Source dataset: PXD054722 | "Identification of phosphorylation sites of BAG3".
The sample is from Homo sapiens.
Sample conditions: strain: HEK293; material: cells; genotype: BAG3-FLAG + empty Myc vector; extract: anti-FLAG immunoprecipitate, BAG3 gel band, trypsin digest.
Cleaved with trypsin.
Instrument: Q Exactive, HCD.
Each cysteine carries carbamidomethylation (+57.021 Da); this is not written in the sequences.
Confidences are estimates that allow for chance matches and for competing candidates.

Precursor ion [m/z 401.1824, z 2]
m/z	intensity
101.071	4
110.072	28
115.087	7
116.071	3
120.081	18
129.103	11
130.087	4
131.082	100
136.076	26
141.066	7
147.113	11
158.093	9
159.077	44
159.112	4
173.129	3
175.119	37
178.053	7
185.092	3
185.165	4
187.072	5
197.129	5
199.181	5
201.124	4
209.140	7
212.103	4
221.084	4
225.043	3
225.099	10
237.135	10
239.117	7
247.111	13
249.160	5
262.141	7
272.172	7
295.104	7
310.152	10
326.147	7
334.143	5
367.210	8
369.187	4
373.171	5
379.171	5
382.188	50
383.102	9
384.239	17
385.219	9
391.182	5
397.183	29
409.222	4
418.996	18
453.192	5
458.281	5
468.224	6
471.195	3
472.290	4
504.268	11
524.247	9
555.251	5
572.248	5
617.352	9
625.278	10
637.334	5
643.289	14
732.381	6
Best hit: SAATHSPM (98%)
Calculated mass: 800.3487 Da
Precursor mass error: +1.9 ppm
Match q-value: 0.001
Taxon: Homo sapiens
Precursor neutral mass: 800.350 Da
Residues the ladder does not order: S1-A2, P7-M8
Matched peaks: 110.072 [Imm-H] | 131.082 [a2] | 141.066 [b2-H2O] | 159.077 [b2] | 212.103 [b3-H2O] | 247.111 [y2] | 310.152 [int(ATH)] | 326.147 [int(THS)] | 334.143 [y3] | 397.183 [int(ATHS)] | 453.192 [y4-H2O] | 468.224 [b5] | 471.195 [y4] | 555.251 [b6] | 572.248 [y5] | 625.278 [y6-H2O] | 643.289 [y6]